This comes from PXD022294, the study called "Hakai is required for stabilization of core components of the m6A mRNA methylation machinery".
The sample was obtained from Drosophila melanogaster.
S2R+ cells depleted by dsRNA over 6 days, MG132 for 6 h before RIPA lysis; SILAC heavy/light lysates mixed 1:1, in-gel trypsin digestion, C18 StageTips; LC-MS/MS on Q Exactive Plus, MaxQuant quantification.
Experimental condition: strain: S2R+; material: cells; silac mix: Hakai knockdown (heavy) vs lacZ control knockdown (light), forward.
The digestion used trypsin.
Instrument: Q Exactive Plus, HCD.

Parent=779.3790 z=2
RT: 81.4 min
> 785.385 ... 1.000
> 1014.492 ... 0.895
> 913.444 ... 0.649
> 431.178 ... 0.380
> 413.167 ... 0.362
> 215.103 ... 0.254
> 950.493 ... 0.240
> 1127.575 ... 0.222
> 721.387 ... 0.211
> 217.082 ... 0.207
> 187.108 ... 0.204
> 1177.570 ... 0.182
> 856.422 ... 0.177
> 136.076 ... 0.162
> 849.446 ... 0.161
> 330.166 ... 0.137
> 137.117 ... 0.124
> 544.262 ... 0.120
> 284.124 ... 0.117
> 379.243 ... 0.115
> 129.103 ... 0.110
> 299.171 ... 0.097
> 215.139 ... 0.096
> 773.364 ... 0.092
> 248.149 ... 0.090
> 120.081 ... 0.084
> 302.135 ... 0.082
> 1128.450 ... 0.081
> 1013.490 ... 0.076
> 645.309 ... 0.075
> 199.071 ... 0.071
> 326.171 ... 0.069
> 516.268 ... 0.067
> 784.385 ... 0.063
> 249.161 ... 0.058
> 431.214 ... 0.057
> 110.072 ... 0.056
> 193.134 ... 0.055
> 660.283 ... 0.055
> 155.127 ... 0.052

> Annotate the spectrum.
299.171 (y3), 785.385 (y7), 856.422 (y8), 913.444 (y9), 1014.492 (y10), 1127.575 (y11), 215.103 (b2), 302.135 (b3), 431.178 (b4), 544.262 (b5), 645.309 (b6), 773.364 (b8), 721.387 (y7-CH4SO), 849.446 (y9-CH4SO), 950.493 (y10-CH4SO), 284.124 (b3-H2O), 413.167 (b4-H2O), 187.108 (a2), 516.268 (a5), 199.071 (internal-SE-H2O), 215.139 (internal-IT), 217.082 (internal-SE), 330.166 (internal-SEI), 431.214 (internal-SEIT)

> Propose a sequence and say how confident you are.
  DVSEITGAPEM[Oxidation]LGGR[Label:13C(6)15N(4)] [99%]